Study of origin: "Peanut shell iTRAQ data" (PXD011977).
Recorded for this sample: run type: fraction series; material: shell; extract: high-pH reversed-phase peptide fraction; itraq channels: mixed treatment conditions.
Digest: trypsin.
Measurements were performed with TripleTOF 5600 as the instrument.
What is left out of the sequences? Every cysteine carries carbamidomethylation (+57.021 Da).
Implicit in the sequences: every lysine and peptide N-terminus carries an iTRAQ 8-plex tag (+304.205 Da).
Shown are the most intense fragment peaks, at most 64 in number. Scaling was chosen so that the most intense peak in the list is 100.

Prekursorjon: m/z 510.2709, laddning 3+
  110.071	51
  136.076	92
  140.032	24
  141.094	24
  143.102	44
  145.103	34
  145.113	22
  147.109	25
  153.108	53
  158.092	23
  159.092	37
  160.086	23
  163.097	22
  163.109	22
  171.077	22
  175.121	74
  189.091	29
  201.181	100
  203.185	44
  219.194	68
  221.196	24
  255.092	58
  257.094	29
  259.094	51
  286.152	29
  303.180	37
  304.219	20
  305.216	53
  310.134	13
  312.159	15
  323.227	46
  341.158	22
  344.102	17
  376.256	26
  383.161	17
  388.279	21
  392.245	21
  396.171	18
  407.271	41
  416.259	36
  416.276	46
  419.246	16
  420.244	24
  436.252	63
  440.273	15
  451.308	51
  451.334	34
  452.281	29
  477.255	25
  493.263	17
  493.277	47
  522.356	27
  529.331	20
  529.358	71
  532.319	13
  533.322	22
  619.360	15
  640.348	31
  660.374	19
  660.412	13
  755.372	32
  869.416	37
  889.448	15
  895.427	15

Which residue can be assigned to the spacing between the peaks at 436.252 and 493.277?
The gap is 57.025, which matches glycine (G), residue mass 57.021.

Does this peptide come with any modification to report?
No modifications to list.

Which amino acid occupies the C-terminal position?
R = arginine.

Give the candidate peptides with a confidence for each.
1) MGFDNMLIQR	almost certain, 99%

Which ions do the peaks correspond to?
158.092 = y1-NH3 | 175.121 = y1 | 286.152 = y2-NH3 | 303.180 = y2 | 305.216 = intact tag | 416.259 = y3 | 436.252 = b1 | 493.277 = b2 | 640.348 = b3 | 660.374 = y5 | 755.372 = b4 | 869.416 = b5 | 889.448 = y7

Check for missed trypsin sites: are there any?
No site was missed.